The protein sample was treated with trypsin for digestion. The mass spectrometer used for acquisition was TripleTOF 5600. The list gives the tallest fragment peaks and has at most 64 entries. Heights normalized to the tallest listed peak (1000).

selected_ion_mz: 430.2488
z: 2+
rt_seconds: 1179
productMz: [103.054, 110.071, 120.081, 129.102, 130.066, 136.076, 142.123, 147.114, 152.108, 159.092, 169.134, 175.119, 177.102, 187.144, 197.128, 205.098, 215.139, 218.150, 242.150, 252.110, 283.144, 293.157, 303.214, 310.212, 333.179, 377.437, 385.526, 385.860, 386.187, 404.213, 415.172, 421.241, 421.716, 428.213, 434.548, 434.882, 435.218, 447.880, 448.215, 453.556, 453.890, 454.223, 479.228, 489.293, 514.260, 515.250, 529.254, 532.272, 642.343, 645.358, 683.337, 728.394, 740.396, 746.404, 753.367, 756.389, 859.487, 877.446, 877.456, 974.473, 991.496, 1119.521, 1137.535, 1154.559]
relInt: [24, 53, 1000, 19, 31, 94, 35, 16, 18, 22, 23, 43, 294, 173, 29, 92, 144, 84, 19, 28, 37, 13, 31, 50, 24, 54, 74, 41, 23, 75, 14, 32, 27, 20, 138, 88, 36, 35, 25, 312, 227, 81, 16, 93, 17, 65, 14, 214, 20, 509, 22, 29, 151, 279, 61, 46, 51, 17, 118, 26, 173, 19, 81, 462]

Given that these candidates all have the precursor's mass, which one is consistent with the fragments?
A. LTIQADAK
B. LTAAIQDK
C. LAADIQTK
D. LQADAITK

Pick A, LTIQADAK.

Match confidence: 99%
Matched peaks: 645.358: y(6) | 746.404: y(7) | 532.272: y(5) | 187.144: a(2) | 215.139: b(2) | 218.150: y(2) | 404.213: y(4) | 515.250: y(5)-NH3 | 859.487: precursor | 310.212: b(3)-H2O | 421.241: precursor-H2O++ | 728.394: y(7)-H2O | 197.128: b(2)-H2O | 333.179: y(3) | 428.213: int. IQAD | 642.343: b(6) | 129.102: y(1)-H2O | 514.260: y(5)-H2O | 147.114: y(1)